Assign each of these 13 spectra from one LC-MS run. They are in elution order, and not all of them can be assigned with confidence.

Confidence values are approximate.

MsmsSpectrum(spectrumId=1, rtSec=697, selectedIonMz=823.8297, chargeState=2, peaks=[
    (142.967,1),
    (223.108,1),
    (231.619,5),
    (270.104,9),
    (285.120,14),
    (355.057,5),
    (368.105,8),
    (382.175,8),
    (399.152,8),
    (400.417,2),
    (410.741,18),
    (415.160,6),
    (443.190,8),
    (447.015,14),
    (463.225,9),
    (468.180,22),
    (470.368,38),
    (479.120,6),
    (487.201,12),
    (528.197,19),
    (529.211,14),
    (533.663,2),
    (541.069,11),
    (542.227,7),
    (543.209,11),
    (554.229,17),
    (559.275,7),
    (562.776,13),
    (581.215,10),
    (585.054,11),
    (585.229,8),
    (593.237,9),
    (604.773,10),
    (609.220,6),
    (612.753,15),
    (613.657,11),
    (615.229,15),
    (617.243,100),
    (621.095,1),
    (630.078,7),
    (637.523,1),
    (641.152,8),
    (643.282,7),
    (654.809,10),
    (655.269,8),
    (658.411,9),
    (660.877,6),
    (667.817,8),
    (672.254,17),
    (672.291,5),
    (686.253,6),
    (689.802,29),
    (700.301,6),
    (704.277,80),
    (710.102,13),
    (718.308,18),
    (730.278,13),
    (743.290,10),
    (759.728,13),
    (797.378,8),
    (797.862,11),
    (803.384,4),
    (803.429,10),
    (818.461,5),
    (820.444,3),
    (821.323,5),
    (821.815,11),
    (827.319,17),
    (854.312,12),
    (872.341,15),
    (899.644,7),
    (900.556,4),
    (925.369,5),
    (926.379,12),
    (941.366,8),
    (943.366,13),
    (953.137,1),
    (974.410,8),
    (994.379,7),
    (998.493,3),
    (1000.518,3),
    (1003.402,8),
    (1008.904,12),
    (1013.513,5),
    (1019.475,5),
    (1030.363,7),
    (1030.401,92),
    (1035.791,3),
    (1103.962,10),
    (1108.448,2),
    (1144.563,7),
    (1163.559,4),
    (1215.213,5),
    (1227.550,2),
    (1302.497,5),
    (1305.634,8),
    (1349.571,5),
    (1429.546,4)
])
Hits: {"DGGAGGAGEAEASPGDEEA": "90%"}
Modifications: none
Elemental formula: C63H95N19O33
Explained intensity: 35%
Bond coverage: 7 of 18
Marked peaks:
* 399.152 = PGDE internal
* 415.160 = b6
* 468.180 = b7-H2O
* 543.209 = b8
* 617.243 = y6
* 672.254 = b9
* 686.253 = y7-H2O
* 704.277 = y7
* 743.290 = b10
* 854.312 = b11-H2O
* 872.341 = b11
* 925.369 = b12-H2O
* 943.366 = b12
* 1030.401 = b13

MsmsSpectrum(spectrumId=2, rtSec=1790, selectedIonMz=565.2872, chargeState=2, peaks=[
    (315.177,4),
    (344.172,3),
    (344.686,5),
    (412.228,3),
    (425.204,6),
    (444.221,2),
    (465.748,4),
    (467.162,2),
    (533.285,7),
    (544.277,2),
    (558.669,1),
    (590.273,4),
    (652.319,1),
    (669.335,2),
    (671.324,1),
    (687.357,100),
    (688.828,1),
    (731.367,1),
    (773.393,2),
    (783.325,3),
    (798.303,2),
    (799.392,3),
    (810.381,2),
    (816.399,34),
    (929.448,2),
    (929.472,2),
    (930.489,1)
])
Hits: {"EALEPGTAWR": "90%"}
Modifications: none
Elemental formula: C50H76N14O16
Explained intensity: 77%
Bond coverage: 4 of 9
Marked peaks:
* 344.172 = y2-NH3
* 425.204 = b4-H2O
* 533.285 = y4
* 669.335 = y6-H2O
* 687.357 = y6
* 816.399 = y7
* 929.472 = y8

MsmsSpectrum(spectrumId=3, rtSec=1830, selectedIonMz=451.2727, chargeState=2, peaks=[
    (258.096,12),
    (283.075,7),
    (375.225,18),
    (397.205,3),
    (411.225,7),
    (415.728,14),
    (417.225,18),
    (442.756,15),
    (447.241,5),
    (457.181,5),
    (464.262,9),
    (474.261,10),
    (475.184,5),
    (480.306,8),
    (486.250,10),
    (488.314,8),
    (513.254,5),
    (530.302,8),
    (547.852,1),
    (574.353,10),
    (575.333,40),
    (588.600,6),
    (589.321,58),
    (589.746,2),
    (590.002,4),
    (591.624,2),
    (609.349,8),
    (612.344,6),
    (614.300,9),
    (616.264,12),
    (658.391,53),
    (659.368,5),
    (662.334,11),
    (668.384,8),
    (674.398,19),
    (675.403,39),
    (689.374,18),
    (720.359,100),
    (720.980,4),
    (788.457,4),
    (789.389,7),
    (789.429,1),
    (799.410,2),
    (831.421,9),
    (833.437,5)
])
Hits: {"LNVSLVEK": "98%"}
Modifications: none
Elemental formula: C40H72N10O13
Explained intensity: 19%
Bond coverage: 5 of 7
Marked peaks:
* 375.225 = y3
* 397.205 = b4-NH3
* 442.756 = prec-NH3++
* 488.314 = y4
* 575.333 = y5
* 609.349 = b6-NH3
* 674.398 = y6
* 788.457 = y7

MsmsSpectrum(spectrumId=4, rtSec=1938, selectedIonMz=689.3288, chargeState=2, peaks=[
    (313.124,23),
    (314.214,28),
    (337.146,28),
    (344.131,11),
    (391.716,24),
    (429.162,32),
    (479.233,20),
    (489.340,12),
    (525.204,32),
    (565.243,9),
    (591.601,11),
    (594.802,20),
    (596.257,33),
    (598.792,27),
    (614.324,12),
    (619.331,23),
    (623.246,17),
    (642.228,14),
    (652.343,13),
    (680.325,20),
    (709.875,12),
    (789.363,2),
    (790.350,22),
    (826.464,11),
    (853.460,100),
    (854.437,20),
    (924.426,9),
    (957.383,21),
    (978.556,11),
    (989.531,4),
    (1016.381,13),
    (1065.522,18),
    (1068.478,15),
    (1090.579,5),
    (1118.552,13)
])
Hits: {"KPAAGYPPAPDMY": "90%"}
Modifications: none
Elemental formula: C64H92N14O18S
Explained intensity: 38%
Bond coverage: 5 of 12
Marked peaks:
* 313.124 = y2
* 344.131 = PDM internal
* 391.716 = b8++
* 525.204 = y4
* 598.792 = b12++
* 680.325 = prec-H2O++
* 790.350 = y7
* 853.460 = b9

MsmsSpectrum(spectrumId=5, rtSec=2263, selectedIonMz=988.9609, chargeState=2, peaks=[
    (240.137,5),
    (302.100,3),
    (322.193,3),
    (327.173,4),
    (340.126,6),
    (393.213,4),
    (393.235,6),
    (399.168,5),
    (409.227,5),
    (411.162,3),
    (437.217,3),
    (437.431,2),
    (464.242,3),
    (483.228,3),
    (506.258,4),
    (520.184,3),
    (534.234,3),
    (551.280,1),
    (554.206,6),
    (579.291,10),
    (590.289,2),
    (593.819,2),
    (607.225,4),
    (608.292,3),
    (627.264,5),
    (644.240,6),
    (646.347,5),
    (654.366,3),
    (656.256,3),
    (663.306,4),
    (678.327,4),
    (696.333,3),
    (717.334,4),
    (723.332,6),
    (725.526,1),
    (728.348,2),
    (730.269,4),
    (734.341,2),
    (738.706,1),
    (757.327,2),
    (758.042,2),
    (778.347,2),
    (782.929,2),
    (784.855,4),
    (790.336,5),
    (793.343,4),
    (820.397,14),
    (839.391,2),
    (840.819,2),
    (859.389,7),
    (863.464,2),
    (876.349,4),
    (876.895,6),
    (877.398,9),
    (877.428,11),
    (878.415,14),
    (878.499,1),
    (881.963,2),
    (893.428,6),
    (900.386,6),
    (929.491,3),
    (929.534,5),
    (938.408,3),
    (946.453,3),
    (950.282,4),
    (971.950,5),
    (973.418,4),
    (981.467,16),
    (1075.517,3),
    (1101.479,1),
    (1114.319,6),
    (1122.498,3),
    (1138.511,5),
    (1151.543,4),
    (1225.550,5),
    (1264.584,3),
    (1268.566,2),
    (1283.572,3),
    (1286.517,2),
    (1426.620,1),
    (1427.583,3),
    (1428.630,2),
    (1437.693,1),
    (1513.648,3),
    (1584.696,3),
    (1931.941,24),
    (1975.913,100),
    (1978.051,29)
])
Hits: {"[-17.0265]-QLPAASGSGSSSSGPGSDAAFR": "99%"}
Modifications: cyclisation to pyroglutamate on the N-terminus
Elemental formula: C81H125N25O33
Explained intensity: 20%
Bond coverage: 14 of 21
Marked peaks:
* 322.193 = y2
* 393.213 = b4
* 464.242 = b5
* 551.280 = b6
* 579.291 = y5
* 590.289 = b7-H2O
* 608.292 = b7
* 723.332 = y7
* 734.341 = b9-H2O
* 757.327 = y17++
* 820.397 = y8
* 839.391 = b10
* 876.895 = y20++
* 877.398 = y20++ 13C
* 877.428 = y9
* 946.453 = y10-H2O
* 1138.511 = y12
* 1225.550 = y13
* 1426.620 = y16
* 1513.648 = b18
* 1584.696 = b19

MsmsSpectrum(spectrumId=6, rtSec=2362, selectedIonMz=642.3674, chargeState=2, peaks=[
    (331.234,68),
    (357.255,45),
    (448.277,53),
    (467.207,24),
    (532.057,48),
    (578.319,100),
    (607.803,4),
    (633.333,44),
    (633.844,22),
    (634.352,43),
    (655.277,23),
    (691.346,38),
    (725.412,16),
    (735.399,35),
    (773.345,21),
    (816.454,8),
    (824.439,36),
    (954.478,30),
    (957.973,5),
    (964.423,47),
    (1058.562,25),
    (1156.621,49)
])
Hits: {"KPLEDAVAELAK": "90%"}
Modifications: none
Elemental formula: C57H98N14O19
Explained intensity: 38%
Bond coverage: 5 of 11
Marked peaks:
* 331.234 = y3
* 578.319 = y11++
* 633.844 = prec-NH3++
* 735.399 = b7-H2O
* 816.454 = y8
* 824.439 = b8
* 1058.562 = y10

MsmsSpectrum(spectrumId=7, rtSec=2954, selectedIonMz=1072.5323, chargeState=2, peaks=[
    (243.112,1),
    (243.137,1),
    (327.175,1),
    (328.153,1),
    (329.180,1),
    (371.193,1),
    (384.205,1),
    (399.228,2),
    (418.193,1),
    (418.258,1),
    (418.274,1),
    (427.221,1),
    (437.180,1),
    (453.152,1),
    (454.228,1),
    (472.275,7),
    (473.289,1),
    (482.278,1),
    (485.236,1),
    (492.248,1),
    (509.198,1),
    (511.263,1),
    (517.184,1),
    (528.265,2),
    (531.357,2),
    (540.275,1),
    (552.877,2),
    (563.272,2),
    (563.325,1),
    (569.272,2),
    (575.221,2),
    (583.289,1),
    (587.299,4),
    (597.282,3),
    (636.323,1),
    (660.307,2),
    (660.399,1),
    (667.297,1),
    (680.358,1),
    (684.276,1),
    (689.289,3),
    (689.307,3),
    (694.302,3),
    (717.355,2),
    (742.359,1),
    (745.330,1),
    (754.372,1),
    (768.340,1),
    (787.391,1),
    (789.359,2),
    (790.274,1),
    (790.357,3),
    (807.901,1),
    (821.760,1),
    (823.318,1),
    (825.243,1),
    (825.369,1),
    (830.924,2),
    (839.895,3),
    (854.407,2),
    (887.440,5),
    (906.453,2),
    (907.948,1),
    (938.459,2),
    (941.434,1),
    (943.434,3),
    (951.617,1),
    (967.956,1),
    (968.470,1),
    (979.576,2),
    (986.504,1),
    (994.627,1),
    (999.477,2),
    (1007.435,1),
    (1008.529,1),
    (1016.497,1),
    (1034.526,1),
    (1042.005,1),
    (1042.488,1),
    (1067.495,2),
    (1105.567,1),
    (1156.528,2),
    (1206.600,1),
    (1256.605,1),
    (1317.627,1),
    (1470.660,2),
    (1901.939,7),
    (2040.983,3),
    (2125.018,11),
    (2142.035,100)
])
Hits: {"IEQNPEGGLTAQDMEIAVTK": "90%"}
Modifications: none
Elemental formula: C90H150N24O34S
Explained intensity: 14%
Bond coverage: 13 of 19
Marked peaks:
* 243.137 = b2
* 371.193 = b3
* 418.274 = y4
* 485.236 = b4
* 531.357 = y5
* 660.399 = y6
* 680.358 = y13-NH3++
* 694.302 = b6-NH3
* 717.355 = y14++
* 768.340 = b7
* 825.369 = b8
* 887.440 = y17++
* 906.453 = y8
* 938.459 = b9
* 1016.497 = y9-H2O
* 1034.526 = y9
* 1105.567 = y10
* 1206.600 = y11
* 1901.939 = y18

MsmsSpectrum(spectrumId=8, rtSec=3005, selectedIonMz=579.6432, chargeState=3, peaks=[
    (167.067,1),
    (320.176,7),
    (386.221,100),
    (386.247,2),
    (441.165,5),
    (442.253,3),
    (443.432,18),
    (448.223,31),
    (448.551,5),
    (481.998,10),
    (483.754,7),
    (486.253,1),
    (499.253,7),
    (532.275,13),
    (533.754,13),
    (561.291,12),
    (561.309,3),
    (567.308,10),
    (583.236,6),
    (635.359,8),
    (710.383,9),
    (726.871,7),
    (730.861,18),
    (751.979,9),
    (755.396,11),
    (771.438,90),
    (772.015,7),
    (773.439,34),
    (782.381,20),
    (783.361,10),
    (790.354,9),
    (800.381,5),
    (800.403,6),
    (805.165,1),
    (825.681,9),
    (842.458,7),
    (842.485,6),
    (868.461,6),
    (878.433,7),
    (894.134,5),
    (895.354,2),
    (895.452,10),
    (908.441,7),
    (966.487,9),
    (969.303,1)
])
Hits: {"KASPDPEGLAPLLEGSR": "90%"}
Modifications: none
Elemental formula: C75H125N21O26
Explained intensity: 55%
Bond coverage: 7 of 16
Marked peaks:
* 386.221 = y7++
* 448.223 = y4
* 483.754 = b10++
* 499.253 = b5
* 532.275 = b11++
* 561.291 = y5
* 771.438 = y7
* 782.381 = b8
* 842.485 = y8
* 878.433 = b9-NH3
* 895.452 = b9
* 966.487 = b10

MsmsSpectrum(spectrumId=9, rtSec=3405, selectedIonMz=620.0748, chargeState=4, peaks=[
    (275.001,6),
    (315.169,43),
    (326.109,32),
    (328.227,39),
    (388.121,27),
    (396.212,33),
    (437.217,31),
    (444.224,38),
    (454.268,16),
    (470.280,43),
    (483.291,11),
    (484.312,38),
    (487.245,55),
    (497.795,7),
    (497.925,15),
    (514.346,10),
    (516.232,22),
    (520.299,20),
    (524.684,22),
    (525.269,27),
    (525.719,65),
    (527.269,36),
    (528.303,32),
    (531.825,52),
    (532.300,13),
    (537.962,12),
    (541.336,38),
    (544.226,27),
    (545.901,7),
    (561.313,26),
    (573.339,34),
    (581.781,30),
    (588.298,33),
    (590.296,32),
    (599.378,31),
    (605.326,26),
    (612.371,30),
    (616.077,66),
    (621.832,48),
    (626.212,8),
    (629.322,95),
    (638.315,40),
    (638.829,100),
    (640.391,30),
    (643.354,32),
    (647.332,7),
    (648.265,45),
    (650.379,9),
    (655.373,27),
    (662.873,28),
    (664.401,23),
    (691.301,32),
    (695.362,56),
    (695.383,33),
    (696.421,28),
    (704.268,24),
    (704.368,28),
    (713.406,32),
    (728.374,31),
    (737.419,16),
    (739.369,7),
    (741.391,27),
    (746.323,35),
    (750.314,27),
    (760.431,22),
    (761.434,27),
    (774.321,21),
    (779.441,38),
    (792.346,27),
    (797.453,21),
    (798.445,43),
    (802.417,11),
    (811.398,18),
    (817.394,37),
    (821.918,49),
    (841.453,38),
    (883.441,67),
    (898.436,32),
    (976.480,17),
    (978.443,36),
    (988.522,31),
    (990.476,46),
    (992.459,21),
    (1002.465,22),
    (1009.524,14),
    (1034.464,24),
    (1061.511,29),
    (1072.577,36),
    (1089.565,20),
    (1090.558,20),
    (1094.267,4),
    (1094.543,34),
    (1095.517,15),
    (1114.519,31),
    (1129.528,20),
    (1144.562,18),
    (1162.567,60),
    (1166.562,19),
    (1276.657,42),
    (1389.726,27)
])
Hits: {"GKEILATSGMTIITADDLDDAAKK": "99%"}
Modifications: none
Elemental formula: C105H181N27O39S
Explained intensity: 18%
Bond coverage: 13 of 23
Marked peaks:
* 315.169 = b3
* 532.300 = y5
* 541.336 = b5
* 581.781 = y11++
* 612.371 = b6
* 629.322 = y6-H2O
* 638.315 = y12++
* 647.332 = y6
* 713.406 = b7
* 760.431 = y7
* 988.522 = b10
* 990.476 = y9
* 1061.511 = y10
* 1089.565 = b11
* 1144.562 = y11-H2O
* 1162.567 = y11

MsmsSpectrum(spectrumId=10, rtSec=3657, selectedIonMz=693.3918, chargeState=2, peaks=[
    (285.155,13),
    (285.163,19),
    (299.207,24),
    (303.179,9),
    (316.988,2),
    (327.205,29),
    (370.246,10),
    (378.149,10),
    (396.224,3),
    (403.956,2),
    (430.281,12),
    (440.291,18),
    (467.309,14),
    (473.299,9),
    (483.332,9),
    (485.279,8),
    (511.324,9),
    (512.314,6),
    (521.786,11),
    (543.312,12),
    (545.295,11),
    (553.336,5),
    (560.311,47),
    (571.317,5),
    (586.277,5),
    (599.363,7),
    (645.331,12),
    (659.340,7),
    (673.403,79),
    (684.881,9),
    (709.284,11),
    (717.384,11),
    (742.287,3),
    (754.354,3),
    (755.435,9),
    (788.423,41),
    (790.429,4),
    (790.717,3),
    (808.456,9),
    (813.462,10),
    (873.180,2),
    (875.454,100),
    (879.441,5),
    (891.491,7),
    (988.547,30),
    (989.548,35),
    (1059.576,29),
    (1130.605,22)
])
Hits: {"AALAALSDLSGLQR": "99%"}
Modifications: none
Elemental formula: C59H104N18O20
Explained intensity: 66%
Bond coverage: 8 of 13
Marked peaks:
* 299.207 = a4
* 303.179 = y2
* 327.205 = b4
* 483.332 = a6
* 511.324 = b6
* 521.786 = y10-NH3++
* 560.311 = y5
* 673.403 = y6
* 684.881 = prec-NH3++
* 788.423 = y7
* 808.456 = b9-H2O
* 875.454 = y8
* 988.547 = y9
* 989.548 = y9 13C
* 1059.576 = y10
* 1130.605 = y11

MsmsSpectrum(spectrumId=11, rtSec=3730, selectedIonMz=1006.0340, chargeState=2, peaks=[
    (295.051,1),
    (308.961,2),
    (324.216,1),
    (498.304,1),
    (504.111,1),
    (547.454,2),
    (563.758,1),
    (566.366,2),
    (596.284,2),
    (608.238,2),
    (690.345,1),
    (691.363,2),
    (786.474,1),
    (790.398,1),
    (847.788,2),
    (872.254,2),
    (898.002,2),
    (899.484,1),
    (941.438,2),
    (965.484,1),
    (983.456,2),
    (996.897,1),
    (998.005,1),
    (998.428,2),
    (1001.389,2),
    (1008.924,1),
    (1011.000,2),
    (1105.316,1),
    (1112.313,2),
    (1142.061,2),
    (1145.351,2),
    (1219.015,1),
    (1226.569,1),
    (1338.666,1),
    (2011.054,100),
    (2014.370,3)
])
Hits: {"RQEGDNIQNAVLGVIAEGK": "60%", "other": "40%"}
Marked peaks:
* 563.758 = b10++
* 786.474 = y8
* 941.438 = b8
* 1338.666 = b12
* 2011.054 = prec

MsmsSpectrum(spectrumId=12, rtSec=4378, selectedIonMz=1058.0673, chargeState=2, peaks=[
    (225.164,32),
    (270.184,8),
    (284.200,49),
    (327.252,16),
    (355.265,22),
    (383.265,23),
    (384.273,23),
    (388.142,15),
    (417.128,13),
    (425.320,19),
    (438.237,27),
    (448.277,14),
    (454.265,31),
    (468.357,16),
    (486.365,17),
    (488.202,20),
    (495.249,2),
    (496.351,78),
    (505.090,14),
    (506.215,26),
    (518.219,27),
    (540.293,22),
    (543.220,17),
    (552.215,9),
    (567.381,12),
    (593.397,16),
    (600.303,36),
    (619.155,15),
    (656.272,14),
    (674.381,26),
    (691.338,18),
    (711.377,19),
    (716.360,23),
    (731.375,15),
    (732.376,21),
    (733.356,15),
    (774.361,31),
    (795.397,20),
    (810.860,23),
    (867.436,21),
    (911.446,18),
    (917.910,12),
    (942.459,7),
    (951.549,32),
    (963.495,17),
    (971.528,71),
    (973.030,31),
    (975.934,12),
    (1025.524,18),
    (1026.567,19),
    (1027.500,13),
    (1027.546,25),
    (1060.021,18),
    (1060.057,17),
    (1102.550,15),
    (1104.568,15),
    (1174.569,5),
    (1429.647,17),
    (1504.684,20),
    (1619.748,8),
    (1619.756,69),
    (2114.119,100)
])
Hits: {"VAVLIPADYAMPEAGSELLR": "90%"}
Modifications: none
Elemental formula: C95H155N23O29S
Explained intensity: 24%
Bond coverage: 7 of 19
Marked peaks:
* 270.184 = b3
* 383.265 = b4
* 468.357 = a5
* 496.351 = b5
* 593.397 = b6
* 674.381 = y6
* 971.528 = y9
* 1102.550 = y10
* 1504.684 = y14-H2O
* 1619.756 = y15

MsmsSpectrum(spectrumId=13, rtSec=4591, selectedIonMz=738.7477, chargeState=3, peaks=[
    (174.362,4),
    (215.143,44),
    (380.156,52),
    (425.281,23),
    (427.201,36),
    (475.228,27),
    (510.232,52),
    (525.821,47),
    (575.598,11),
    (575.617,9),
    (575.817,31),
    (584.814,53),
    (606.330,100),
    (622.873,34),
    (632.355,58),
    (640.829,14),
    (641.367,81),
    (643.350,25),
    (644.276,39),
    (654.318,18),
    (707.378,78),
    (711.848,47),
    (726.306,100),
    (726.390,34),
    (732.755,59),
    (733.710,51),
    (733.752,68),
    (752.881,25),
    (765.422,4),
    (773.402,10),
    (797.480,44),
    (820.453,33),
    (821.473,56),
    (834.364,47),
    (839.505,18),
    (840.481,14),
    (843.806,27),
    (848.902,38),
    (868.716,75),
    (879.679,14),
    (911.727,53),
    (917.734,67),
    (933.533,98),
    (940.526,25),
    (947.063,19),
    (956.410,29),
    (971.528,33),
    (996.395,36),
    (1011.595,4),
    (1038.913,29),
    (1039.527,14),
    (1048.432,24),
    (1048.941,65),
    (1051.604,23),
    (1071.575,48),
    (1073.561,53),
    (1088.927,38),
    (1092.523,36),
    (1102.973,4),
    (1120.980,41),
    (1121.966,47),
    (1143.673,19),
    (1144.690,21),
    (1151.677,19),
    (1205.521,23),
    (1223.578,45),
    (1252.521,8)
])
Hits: {"VMRPLELMTPLLITPGFTGK": "90%"}
Modifications: none
Elemental formula: C102H172N24O26S2
Explained intensity: 31%
Bond coverage: 8 of 19
Marked peaks:
* 575.817 = b10-H2O++
* 584.814 = b10++
* 606.330 = y6
* 622.873 = y12++
* 632.355 = b11-H2O++
* 641.367 = b11++
* 707.378 = y7
* 726.390 = b6
* 732.755 = prec-H2O+++
* 820.453 = y8
* 821.473 = b7-H2O
* 933.533 = y9
* 1071.575 = b9
* 1143.673 = y11

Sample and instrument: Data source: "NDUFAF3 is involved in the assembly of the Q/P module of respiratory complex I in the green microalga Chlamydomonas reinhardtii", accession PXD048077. Sample origin: Chlamydomonas reinhardtii. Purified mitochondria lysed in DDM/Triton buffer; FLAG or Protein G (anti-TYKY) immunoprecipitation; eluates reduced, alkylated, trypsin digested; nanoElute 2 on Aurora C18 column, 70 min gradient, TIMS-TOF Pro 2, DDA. Experimental condition: material: purified mitochondria; extract: immunoprecipitation eluate. Proteins were proteolysed with trypsin. For these measurements the instrument was Q Exactive.